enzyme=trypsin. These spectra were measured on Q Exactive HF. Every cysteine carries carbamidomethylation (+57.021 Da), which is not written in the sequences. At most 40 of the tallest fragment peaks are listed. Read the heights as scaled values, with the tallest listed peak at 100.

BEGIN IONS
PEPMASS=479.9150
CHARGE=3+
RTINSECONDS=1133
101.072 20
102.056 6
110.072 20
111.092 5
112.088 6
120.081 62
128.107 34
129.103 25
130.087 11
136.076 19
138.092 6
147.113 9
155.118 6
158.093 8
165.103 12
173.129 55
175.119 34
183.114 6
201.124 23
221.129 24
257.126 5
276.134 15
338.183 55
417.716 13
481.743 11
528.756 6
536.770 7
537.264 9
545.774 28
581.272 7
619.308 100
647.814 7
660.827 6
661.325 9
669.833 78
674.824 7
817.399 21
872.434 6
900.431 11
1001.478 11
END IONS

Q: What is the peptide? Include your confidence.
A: VTFQQPRGGEYR (99%)

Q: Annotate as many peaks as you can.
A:
175.12	y1
338.18	y2
581.27	y5
417.72	y7^2
481.74	y8^2
545.77	y9^2
619.31	y10^2
669.83	y11^2
201.12	b2
158.09	y1-NH3
817.40	y7-NH3
536.77	y9-H2O^2
537.26	y9-NH3^2
660.83	y11-H2O^2
661.33	y11-NH3^2
183.11	b2-H2O
173.13	a2
257.13	int. QQ
276.13	int. FQ
101.07	imm(Q)
102.06	imm(E)
112.09	imm(R-NH3)
120.08	imm(F)
136.08	imm(Y)

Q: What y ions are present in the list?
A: y1, y2, y5, y7, y8, y9, y10 and y11.

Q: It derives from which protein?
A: Vitellogenin A (VgA, A0A1L5LBJ0, Locusta migratoria), residues 753 to 764.

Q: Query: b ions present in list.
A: b2.